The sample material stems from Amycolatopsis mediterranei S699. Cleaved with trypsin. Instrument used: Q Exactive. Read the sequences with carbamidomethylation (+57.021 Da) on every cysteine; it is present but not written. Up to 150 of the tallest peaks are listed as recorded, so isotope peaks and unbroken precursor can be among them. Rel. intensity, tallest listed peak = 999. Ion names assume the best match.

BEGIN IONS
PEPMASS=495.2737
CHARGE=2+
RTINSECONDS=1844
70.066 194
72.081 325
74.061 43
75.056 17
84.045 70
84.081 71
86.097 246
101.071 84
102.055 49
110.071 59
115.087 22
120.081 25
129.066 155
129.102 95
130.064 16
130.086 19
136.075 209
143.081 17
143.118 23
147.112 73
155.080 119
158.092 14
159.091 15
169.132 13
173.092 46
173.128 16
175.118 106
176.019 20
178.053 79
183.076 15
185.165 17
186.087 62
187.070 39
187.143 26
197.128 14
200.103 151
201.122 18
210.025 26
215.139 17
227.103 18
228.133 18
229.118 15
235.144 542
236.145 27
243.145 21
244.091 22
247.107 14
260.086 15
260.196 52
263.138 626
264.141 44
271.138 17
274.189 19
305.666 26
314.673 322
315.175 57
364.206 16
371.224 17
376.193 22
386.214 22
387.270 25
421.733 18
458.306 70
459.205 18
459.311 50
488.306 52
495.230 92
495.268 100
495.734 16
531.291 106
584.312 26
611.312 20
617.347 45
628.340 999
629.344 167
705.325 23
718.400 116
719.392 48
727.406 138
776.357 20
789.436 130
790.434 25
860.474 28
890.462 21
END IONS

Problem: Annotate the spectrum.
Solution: y1 +R at 175.118, y5 at 531.291, y6 +P at 628.340, y6^2 at 314.673, y7 +V at 727.406, y7^2 at 364.206, y8 +Y at 890.462, b2 +VY at 263.138, y1-NH3 at 158.092, y6-NH3 at 611.312, y6-H2O^2 at 305.666, a2 at 235.144, internal PG at 155.080, internal VP-CO at 169.132, internal VP at 197.128, imm. P at 70.066, imm. V at 72.081, imm. T at 74.061, imm. Y at 136.075, a2 13C at 236.145, b2 13C at 264.141, y6^2 13C at 315.175, y6 13C at 629.344

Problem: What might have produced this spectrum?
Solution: VYVPGTTPR [85%] or anything else [15%]
Probably mixed in: AGAATEVELK (2+), giving b2 at 129.066, y1 at 147.112, b3 at 200.103, y2 at 260.196, b4 at 271.138, y4 at 488.306, y5 at 617.347, y6 at 718.400, y7 at 789.436, y8 at 860.474